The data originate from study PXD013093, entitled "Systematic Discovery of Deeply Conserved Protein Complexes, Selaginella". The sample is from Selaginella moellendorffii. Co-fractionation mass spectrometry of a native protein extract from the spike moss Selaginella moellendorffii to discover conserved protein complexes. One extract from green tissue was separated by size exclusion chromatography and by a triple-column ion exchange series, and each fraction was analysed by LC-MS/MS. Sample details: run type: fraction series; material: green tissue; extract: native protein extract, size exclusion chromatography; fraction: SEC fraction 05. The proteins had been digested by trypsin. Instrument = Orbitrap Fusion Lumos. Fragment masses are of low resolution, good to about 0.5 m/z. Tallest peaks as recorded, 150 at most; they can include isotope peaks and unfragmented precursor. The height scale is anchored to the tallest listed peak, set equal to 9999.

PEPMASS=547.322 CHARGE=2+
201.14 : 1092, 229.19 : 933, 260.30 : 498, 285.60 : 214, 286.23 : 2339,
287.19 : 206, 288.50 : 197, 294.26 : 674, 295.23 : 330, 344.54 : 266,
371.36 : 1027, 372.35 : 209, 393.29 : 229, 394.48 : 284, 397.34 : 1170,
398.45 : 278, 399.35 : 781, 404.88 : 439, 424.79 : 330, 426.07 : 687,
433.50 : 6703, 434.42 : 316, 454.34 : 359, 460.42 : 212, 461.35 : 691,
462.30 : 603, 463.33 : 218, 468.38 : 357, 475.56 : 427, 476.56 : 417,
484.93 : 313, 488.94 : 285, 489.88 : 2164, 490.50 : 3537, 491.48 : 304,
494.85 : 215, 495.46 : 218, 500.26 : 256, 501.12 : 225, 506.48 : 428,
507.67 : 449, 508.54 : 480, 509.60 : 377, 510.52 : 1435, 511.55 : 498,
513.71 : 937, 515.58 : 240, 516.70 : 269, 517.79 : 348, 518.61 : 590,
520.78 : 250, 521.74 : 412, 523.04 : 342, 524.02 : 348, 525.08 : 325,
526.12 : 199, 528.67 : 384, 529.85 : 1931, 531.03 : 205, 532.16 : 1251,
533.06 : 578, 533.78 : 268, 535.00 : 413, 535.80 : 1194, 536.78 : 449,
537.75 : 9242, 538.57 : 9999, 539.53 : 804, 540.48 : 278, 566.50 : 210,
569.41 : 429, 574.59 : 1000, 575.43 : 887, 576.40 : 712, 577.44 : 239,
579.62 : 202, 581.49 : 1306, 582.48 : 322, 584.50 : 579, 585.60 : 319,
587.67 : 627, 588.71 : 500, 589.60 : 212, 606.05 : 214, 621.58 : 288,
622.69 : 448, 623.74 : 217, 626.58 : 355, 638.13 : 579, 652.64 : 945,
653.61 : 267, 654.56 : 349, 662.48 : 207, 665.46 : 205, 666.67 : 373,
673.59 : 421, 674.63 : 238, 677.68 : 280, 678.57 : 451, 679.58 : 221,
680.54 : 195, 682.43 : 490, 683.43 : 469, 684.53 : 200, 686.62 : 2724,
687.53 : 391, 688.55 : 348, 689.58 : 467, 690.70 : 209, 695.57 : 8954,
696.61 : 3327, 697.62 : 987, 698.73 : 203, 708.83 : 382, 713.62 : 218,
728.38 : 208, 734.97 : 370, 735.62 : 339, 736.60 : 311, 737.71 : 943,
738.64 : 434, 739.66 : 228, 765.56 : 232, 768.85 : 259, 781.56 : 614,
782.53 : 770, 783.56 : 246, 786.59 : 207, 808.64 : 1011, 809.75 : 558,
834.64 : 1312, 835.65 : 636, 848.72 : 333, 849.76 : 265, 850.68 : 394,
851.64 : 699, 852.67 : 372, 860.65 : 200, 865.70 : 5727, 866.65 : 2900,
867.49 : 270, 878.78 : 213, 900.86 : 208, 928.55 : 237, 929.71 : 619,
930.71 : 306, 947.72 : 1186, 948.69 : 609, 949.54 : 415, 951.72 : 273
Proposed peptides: {"DLGINALHIK": "99%"}
Molecular formula: C49H84N14O14
Calculated monoisotopic mass: 1092.6291 Da
Intensity explained: 48%
Protein match: 40S ribosomal protein S14 (SELMODRAFT_183051, D8SVD4)
Measured neutral mass: 1092.629 Da
Order not fixed by the main ion series: none
Interpreted peaks:
ion	m/z
a2	201.14
b2	229.19
y2	260.30
b3	286.23
a4	371.36
y3	397.34
y3+i	398.45
b4	399.35
y8^2	433.50
y9^2	489.88
y4	510.52
y4+i	511.55
prec-18^2	538.57
y5	581.49
y5+i	582.48
b6	584.50
y6	695.57
y6+i	696.61
y7	808.64
y7+i	809.75
b8	834.64
b8+i	835.65
y8	865.70
y8+i	866.65
b9-18	929.71
b9	947.72
b9+i	948.69